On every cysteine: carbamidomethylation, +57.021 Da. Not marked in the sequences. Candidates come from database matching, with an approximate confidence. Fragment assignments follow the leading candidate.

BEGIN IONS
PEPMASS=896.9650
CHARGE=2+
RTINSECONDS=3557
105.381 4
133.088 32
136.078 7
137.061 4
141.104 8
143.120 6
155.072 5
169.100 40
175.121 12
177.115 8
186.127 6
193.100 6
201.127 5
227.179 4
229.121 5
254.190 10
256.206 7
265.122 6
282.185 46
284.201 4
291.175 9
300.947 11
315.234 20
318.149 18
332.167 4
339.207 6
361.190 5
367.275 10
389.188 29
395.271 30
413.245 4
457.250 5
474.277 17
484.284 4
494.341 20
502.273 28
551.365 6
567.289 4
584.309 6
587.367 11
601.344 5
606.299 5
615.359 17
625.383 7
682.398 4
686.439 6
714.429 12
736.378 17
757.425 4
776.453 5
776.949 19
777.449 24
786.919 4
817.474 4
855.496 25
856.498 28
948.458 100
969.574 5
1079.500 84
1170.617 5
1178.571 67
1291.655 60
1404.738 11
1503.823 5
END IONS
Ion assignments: y1+ +R at 175.121, y6+ at 736.378, y8+ +PD at 948.458, y9+ +M at 1079.500, y10+ +V at 1178.571, y11+ +L at 1291.655, y12+ +I at 1404.738, y14++ +PA at 786.919, b3+ +GYP at 318.149, b4+ +A at 389.188, b5+ +I at 502.273, b6+ +L at 615.359, b7+ +V at 714.429, a2+ at 193.100, a4+ at 361.190, a5+ at 474.277, a6+ at 587.367, internal PA-CO at 141.104, internal PA at 169.100, internal SI at 201.127, internal IL at 227.179, internal PAI at 282.185, internal YPA at 332.167, internal PAIL at 395.271, internal PAILV at 494.341, internal PAILVM at 625.383, imm. Y at 136.078
Proposed peptide: GYPAILVMPDTMSIER, 0.99
Formula: C79H129N19O24S2
Intensity explained: 67%
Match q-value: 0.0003
Protein: Cysteine synthase (cysK, A0AAW8R609)
Residues: 88-103
Protein's organism: Carnobacterium divergens
Residues the ladder does not order: G1-Y2, P9-D10, T11-E15

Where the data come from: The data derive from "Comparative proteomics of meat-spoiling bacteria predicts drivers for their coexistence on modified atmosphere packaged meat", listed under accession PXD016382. Sample conditions: material: bacterial cells; medium: meat simulation medium; time: exponential growth phase. The peptides result from digestion with trypsin. MS instrument: Q Exactive HF-X | fragmentation: HCD.